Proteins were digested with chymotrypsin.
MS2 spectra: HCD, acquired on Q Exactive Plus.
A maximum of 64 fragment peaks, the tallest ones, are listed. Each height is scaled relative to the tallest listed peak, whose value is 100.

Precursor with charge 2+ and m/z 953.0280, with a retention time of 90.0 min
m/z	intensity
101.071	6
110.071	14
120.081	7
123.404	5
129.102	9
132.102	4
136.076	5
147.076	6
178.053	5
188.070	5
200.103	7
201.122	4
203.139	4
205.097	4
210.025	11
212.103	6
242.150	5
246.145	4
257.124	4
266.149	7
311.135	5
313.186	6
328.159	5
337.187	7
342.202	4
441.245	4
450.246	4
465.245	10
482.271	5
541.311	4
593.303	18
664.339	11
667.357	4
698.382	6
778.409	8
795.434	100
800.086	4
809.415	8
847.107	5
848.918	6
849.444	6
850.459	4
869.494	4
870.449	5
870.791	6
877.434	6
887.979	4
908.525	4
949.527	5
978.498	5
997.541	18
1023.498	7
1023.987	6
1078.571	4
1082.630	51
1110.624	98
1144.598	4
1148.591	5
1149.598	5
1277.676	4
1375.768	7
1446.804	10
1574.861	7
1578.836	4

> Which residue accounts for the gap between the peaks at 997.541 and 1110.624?
That is a gap of 113.083, so it matches leucine or isoleucine (L/I) (residue mass 113.084).

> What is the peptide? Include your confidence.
{"ARLAEGTGLQIPPAAQQAL": "high"}

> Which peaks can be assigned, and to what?
101.071 immonium Q | 132.102 y1 | 200.103 internal-AQ | 203.139 y2 | 242.150 internal-LQ | 257.124 internal-QQ | 266.149 internal-PPA | 313.186 y3-H2O | 328.159 internal-AQQ | 337.187 internal-PPAA | 441.245 y4-H2O | 465.245 internal-PPAAQ | 541.311 b5 | 593.303 internal-PPAAQQ | 698.382 y7 | 778.409 y8-NH3 | 795.434 y8 | 908.525 y9 | 997.541 b10 | 1082.630 a11 | 1110.624 b11 | 1375.768 b14 | 1446.804 b15 | 1574.861 b16

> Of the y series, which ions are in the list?
y1, y2, y7, y8 and y9.

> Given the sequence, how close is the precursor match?
Taking 953.0313 as the calculated m/z, the error equals -3.4 ppm.

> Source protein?
RNA-binding protein 39 (RBM39, Q14498), residues 361 to 379.